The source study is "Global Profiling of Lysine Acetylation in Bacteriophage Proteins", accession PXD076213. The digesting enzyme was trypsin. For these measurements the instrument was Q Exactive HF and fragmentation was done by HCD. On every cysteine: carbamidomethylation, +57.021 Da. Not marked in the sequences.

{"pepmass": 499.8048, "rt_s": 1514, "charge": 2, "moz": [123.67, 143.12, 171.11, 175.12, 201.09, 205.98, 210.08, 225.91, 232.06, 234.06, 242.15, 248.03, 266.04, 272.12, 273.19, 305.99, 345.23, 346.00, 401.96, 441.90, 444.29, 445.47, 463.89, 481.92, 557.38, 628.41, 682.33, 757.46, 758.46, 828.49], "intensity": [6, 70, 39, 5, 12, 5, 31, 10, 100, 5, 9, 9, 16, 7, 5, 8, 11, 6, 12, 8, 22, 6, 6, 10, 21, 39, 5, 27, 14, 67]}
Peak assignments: 175.12 = y1 +R, 345.23 = y3 +AV, 444.29 = y4 +V, 557.38 = y5 +L, 628.41 = y6 +A, 757.46 = y7 +E, 828.49 = y8 +A, 171.11 = b2 +AV, 242.15 = b3 +A, 143.12 = a2, 201.09 = int AE, 272.12 = int AEA
Sequence: AVAEALVAVR (prob. 99%)
Matched intensity: 56%
Cleavages seen: 7 of 9
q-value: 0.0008